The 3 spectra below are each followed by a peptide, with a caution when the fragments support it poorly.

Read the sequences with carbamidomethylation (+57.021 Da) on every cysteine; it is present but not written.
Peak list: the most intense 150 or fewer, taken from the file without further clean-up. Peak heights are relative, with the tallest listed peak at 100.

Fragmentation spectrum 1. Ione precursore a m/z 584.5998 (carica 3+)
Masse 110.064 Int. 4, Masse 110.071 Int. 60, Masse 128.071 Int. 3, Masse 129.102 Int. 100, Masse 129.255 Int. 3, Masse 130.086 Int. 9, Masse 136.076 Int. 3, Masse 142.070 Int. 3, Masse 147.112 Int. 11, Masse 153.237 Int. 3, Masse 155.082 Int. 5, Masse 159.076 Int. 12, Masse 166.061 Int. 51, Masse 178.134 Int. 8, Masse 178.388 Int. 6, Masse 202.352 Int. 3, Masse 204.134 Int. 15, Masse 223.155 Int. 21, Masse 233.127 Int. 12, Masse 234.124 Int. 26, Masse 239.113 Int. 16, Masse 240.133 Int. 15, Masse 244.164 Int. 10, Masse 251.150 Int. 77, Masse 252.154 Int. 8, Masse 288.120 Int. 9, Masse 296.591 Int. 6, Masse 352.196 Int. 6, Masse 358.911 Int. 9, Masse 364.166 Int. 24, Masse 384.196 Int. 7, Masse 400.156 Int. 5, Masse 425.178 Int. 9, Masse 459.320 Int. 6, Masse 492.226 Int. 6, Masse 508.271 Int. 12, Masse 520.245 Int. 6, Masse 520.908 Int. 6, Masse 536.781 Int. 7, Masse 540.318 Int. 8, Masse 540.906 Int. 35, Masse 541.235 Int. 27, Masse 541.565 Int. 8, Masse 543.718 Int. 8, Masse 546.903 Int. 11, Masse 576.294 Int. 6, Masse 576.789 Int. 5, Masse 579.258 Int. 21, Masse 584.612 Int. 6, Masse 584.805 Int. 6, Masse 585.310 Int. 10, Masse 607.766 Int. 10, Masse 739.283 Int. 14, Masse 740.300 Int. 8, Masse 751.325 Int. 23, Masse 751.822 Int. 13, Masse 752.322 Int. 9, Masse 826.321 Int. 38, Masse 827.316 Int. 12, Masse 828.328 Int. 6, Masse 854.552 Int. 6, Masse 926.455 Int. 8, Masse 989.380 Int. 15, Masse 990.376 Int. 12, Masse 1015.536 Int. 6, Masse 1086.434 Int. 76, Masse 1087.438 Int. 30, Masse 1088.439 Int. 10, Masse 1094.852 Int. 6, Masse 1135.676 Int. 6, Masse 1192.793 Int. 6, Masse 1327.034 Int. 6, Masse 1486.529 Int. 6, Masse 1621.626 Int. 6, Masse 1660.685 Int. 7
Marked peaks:
147.112,y1
204.134,y2
364.166,y3
492.226,y4
579.258,y5
739.283,y6
826.321,y7
989.380,y8
1086.434,y9
543.718,y9++
607.766,y10++
751.325,y13++
546.903,y14+++
251.150,b2
352.196,b3
926.455,b8
129.102,y1-H2O
130.086,y1-NH3
520.245,b5-H2O
223.155,a2
159.076,internal-TG
239.113,internal-HT
288.120,internal-TGE
425.178,internal-HTGE
110.071,imm H
136.076,imm Y
252.154,b2 M+1
751.822,y13++ M+1
752.322,y13++ M+2
990.376,y8 M+1
1087.438,y9 M+1
1088.439,y9 M+2
Sequence: IHTGEKPYSCSQCGK (high)
Elemental formula: C72H114N22O25S2
Share of listed intensity explained: 63%

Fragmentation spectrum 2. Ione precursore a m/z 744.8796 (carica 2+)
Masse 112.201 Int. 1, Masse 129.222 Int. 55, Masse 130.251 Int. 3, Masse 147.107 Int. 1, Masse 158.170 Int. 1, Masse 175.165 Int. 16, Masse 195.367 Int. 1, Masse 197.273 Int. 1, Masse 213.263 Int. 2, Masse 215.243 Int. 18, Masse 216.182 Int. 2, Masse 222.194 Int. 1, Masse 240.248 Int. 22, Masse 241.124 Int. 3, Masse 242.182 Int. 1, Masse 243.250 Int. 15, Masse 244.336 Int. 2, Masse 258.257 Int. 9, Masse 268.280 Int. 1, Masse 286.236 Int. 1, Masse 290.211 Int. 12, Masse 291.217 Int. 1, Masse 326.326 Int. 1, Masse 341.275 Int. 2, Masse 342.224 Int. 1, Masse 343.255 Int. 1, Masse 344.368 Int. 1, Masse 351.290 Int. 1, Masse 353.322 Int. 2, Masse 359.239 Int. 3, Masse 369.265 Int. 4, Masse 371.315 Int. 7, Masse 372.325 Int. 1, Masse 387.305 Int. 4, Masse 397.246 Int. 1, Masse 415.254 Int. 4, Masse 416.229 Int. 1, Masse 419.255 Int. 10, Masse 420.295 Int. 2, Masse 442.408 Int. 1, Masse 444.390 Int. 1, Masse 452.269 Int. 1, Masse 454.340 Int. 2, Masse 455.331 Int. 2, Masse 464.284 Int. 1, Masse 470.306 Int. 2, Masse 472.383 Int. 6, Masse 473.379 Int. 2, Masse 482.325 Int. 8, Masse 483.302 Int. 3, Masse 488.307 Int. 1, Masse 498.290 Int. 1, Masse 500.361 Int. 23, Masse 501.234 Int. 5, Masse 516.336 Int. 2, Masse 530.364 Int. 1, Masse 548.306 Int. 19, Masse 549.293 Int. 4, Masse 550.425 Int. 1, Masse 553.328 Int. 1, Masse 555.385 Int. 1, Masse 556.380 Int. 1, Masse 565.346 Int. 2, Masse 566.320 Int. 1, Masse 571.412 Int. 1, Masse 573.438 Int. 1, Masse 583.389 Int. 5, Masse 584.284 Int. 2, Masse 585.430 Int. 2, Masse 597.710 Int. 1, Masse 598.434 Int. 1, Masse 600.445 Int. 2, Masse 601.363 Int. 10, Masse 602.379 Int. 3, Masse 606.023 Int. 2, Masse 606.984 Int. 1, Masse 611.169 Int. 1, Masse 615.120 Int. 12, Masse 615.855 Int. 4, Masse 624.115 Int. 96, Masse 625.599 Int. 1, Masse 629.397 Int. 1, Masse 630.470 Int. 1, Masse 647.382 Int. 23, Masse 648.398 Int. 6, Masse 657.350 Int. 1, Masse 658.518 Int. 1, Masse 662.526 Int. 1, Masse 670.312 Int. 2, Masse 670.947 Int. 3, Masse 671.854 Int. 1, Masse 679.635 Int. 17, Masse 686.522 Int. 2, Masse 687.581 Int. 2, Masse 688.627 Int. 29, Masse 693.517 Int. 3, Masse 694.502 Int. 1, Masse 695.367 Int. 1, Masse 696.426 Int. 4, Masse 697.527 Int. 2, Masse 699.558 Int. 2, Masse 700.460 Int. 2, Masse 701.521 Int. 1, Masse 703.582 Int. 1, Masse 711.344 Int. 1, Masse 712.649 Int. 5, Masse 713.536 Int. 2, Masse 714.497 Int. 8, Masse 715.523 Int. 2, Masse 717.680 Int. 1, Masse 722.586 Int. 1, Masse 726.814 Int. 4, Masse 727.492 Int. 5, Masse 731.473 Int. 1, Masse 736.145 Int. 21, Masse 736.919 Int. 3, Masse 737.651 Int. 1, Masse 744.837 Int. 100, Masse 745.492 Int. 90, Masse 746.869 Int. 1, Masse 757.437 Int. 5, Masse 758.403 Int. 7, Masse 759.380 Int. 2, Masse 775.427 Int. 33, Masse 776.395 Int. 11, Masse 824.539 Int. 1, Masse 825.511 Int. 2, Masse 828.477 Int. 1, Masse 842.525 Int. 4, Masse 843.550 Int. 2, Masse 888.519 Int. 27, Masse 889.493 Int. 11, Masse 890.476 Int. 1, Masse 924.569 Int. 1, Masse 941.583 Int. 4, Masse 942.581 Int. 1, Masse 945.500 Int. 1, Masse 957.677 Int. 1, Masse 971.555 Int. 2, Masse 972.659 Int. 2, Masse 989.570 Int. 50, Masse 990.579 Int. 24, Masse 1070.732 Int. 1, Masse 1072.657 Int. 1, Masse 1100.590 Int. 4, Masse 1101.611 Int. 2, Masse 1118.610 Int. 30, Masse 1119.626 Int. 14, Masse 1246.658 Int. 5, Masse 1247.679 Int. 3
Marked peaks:
584.284,b5-NH3
Sequence: IEKETLQVEEDR (low)

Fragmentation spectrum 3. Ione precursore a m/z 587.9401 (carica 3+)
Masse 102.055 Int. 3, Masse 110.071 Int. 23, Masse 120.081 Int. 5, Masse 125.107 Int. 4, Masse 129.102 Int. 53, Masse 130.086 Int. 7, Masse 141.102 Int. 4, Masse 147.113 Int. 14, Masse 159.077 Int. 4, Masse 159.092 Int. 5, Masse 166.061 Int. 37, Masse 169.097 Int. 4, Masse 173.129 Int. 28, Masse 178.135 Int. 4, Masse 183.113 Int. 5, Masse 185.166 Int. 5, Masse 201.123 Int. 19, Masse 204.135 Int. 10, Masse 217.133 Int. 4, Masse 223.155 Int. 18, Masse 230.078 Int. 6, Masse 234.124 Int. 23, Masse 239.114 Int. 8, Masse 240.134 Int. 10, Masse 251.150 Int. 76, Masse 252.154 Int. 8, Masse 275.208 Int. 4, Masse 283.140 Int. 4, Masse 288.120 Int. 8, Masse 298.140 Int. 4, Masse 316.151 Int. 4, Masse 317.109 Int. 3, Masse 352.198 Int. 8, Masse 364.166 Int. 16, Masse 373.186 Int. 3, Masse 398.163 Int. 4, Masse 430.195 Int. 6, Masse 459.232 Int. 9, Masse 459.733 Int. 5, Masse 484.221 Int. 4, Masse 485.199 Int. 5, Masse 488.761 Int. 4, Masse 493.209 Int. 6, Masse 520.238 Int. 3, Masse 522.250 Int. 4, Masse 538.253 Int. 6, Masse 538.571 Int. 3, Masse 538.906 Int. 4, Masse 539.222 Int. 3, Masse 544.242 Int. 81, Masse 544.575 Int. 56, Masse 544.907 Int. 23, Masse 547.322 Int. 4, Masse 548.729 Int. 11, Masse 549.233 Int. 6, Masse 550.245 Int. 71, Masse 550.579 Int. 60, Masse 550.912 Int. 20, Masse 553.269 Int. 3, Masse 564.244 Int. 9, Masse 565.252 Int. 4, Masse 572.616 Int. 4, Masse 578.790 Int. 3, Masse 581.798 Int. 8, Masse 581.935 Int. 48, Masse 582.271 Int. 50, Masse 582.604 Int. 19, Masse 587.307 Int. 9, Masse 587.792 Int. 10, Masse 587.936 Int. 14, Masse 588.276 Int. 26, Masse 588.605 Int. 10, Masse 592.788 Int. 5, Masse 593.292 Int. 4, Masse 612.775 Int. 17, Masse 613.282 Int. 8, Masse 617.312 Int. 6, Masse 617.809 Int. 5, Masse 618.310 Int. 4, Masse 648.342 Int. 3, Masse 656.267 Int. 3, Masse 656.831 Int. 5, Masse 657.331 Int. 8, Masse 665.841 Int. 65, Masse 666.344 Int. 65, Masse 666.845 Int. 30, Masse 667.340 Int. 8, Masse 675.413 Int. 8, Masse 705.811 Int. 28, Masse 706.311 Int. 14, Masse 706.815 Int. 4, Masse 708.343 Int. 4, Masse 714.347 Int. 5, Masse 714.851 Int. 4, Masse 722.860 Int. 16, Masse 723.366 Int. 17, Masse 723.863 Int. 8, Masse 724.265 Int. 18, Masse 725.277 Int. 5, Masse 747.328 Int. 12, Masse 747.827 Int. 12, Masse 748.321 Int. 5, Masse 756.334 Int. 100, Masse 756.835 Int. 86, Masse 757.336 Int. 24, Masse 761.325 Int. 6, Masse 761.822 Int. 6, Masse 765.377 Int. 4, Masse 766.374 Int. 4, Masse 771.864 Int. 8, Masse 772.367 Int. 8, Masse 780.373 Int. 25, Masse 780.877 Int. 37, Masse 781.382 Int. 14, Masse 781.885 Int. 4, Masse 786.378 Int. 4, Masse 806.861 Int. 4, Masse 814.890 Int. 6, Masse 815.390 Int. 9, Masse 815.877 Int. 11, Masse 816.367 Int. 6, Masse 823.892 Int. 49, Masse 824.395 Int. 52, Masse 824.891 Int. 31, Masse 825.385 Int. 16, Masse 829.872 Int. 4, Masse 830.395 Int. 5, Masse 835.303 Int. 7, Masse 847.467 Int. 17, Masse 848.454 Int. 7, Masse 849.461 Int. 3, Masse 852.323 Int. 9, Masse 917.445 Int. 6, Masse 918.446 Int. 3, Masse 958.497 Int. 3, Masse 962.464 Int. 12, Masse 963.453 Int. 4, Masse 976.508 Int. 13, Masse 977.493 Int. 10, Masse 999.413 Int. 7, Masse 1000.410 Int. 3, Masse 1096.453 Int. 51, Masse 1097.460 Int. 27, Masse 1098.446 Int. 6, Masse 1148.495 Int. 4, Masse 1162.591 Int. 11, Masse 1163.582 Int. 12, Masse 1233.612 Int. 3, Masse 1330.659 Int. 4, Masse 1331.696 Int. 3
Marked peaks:
147.113,y1
204.135,y2
364.166,y3
493.209,y4
564.244,y5
724.265,y6
852.323,y7
999.413,y8
1096.453,y9
548.729,y9++
612.775,y10++
705.811,y12++
756.334,y13++
550.245,y14+++
251.150,b2
352.198,b3
538.253,b5
129.102,y1-H2O
130.086,y1-NH3
835.303,y7-NH3
747.328,y13-H2O++
747.827,y13-NH3++
648.342,b6-H2O
223.155,a2
581.935,p-H2O+++
587.936,p+++
288.120,internal-TGE
373.186,internal-PFQ
102.055,imm E
110.071,imm H
120.081,imm F
252.154,b2 M+1
549.233,y9++ M+1
550.579,y14+++ M+1
550.912,y14+++ M+2
565.252,y5 M+1
582.271,p-H2O+++ M+1
582.604,p-H2O+++ M+2
588.276,p+++ M+1
613.282,y10++ M+1
706.311,y12++ M+1
706.815,y12++ M+2
756.835,y13++ M+1
757.336,y13++ M+2
1000.410,y8 M+1
1097.460,y9 M+1
Sequence: IHTGEKPFQCAECGK (high)
Elemental formula: C74H116N22O24S2
Share of listed intensity explained: 47%

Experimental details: Peptide fragmentation: HCD. The peptides are synthetic standards.